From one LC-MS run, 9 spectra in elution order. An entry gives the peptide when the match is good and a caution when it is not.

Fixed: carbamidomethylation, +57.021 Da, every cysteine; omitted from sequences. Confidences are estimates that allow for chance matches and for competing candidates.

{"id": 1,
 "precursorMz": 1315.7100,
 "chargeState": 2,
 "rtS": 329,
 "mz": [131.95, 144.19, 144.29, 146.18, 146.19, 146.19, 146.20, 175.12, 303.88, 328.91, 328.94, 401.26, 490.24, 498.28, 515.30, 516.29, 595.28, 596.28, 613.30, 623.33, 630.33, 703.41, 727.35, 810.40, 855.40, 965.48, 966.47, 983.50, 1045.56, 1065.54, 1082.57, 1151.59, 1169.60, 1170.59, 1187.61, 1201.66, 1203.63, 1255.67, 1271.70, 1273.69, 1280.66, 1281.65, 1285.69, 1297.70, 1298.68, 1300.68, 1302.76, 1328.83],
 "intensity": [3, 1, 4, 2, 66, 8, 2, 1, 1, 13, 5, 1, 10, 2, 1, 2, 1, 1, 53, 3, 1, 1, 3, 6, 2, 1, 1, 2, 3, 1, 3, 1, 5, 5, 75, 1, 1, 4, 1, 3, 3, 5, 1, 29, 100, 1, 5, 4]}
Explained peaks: no ion series assigned
Best hit: no confident match

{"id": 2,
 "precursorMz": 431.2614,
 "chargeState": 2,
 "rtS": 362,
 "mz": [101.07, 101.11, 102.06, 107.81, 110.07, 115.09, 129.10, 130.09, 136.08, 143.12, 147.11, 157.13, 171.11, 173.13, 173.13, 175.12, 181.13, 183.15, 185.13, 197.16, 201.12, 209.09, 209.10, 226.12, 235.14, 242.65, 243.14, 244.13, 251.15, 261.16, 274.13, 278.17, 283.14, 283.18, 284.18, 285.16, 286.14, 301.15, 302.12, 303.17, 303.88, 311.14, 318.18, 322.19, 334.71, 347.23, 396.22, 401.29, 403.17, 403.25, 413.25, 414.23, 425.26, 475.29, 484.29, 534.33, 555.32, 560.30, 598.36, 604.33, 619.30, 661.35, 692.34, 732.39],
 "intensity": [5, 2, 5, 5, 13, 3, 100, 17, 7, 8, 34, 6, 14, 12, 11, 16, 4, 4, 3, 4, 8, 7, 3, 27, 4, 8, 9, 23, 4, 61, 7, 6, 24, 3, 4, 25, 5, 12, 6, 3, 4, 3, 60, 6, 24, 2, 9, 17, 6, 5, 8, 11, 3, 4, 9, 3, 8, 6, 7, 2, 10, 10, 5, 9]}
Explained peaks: no ion series assigned
Best hit: no reliable match

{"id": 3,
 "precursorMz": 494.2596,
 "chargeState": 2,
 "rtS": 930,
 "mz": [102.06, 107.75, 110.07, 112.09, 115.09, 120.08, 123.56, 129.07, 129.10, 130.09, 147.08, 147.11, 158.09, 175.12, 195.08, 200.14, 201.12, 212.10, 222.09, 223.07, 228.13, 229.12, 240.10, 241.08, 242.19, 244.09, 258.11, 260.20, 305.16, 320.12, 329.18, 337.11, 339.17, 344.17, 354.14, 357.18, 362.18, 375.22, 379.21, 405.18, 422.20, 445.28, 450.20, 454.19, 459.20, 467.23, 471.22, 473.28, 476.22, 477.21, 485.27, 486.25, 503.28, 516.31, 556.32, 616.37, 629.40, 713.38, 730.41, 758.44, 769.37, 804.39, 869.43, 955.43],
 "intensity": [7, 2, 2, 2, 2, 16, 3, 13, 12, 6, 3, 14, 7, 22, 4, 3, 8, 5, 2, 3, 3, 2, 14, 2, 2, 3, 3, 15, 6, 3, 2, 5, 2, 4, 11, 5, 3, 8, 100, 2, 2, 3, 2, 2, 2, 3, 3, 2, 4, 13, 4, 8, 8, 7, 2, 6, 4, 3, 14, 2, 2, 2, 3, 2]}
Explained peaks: 147.11 = y1 +K, 260.20 = y2 +I, 375.22 = y3 +D, 503.28 = y4 +Q, 616.37 = y5 +L, 730.41 = y6 +N, 258.11 = b2 +EQ, 129.10 = y1-H2O, 130.09 = y1-NH3, 242.19 = y2-H2O, 485.27 = y4-H2O, 486.25 = y4-NH3, 713.38 = y6-NH3, 240.10 = b2-H2O, 241.08 = b2-NH3, 354.14 = b3-H2O, 467.23 = b4-H2O, 102.06 = a1, 357.18 = int(LQD), 471.22 = int(NLQD)
Best hit: EQNLQDIK
Certainty: 0.98
Competing matches: none
Likely also present: ETEIAVQAK [z=2] - 445.28 = y4, 516.31 = y5, 629.40 = y6, 758.44 = y7

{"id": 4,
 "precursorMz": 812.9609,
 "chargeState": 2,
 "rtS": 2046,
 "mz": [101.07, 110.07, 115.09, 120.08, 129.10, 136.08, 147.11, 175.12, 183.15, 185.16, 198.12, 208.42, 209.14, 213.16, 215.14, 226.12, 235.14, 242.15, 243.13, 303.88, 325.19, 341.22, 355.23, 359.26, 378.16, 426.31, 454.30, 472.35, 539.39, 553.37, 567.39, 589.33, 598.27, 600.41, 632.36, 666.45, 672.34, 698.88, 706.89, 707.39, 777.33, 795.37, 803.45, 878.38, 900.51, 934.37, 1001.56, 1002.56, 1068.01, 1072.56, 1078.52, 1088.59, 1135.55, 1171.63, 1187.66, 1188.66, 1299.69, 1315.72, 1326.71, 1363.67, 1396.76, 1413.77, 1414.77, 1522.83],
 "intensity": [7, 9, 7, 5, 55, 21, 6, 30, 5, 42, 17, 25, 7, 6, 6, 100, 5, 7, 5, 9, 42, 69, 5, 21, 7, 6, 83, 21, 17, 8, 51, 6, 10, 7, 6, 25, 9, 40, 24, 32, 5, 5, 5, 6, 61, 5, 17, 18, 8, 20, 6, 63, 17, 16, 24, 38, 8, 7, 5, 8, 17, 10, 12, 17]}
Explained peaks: no ion series assigned
Best hit: none found

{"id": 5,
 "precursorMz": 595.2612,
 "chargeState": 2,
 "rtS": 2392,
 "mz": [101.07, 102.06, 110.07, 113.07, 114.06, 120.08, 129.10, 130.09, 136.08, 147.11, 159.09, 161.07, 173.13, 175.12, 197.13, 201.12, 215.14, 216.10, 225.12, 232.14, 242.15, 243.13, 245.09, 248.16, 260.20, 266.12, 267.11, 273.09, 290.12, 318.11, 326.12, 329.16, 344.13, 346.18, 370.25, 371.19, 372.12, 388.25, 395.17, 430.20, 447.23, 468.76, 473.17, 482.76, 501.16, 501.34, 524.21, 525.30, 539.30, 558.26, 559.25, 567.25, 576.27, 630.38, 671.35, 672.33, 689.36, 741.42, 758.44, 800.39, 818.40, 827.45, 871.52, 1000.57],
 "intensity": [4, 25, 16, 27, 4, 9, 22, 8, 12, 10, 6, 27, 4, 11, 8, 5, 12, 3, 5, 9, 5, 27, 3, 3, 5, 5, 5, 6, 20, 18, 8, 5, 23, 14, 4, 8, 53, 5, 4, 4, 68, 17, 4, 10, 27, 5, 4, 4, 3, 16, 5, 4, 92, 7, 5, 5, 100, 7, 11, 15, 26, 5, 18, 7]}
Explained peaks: no ion series assigned
Best hit: no reliable match

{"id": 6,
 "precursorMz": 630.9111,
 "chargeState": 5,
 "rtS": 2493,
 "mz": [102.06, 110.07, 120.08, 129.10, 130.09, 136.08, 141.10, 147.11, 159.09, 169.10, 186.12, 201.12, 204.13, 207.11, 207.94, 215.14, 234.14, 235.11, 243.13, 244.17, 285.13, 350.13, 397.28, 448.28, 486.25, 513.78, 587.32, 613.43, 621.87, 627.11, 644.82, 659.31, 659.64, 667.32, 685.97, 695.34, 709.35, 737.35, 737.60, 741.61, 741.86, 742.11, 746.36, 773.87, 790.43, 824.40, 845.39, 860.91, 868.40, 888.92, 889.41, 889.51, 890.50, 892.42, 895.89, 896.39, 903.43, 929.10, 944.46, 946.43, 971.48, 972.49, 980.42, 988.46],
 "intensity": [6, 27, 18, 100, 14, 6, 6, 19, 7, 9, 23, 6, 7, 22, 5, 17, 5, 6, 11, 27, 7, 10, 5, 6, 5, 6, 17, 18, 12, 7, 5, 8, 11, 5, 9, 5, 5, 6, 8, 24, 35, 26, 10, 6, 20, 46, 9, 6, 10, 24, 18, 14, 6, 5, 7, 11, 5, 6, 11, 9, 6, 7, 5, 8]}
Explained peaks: no ion series assigned
Best hit: no confident match

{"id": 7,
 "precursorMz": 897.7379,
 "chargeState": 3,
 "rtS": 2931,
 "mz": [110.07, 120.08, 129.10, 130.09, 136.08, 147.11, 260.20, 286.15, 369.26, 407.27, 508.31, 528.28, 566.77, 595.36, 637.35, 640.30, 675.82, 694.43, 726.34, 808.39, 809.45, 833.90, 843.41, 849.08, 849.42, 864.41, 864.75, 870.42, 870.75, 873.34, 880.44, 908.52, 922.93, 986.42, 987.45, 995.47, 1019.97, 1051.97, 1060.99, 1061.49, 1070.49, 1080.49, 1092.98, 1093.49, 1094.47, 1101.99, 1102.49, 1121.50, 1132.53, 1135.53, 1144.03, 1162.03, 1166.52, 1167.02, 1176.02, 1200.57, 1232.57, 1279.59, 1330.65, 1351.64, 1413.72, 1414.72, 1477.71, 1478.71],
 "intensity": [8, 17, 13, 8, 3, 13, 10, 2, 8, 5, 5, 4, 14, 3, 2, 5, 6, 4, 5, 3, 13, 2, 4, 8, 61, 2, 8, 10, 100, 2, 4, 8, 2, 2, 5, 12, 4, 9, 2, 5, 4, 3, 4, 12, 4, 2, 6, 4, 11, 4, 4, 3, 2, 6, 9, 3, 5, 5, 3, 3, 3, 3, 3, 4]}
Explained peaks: no ion series assigned
Best hit: unassigned

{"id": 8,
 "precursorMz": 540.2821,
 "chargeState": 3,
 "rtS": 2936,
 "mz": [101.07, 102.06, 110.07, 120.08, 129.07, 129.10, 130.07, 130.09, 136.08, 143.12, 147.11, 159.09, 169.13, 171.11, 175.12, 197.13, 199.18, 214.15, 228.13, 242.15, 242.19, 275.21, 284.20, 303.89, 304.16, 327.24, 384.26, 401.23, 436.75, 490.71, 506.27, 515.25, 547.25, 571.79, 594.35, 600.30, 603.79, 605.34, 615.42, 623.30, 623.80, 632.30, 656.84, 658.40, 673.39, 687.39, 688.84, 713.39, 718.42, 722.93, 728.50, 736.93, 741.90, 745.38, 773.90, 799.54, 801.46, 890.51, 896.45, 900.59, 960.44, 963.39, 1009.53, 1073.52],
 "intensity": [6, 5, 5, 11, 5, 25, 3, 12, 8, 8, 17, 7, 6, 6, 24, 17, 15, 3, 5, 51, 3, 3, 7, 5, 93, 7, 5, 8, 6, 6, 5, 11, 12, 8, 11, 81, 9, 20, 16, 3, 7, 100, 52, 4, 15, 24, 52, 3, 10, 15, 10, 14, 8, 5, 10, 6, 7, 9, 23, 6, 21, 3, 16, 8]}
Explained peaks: no ion series assigned
Best hit: none found

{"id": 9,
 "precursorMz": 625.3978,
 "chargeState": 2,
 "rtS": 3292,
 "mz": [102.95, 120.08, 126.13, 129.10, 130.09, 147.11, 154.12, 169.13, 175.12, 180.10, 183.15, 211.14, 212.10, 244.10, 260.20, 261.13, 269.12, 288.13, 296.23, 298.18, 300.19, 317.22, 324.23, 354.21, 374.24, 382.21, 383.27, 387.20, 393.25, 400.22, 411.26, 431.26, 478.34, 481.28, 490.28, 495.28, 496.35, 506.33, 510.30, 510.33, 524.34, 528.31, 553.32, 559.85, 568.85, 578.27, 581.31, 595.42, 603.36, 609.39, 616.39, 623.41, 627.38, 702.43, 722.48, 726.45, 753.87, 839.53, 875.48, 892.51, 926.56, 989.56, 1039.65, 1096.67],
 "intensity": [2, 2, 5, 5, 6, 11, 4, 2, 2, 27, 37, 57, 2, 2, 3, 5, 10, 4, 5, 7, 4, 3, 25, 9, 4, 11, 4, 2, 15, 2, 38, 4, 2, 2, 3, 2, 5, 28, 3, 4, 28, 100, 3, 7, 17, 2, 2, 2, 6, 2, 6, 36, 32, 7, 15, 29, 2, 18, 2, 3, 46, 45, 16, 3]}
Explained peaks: no ion series assigned
Best hit: unidentified

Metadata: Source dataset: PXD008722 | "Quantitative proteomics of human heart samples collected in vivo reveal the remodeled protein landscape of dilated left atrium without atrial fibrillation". The sample derives from Homo sapiens. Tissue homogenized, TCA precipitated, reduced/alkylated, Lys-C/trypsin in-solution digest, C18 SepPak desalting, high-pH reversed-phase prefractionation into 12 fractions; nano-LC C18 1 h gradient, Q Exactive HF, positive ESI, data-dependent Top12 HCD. The digestion used trypsin. Note that fragmentation was by HCD.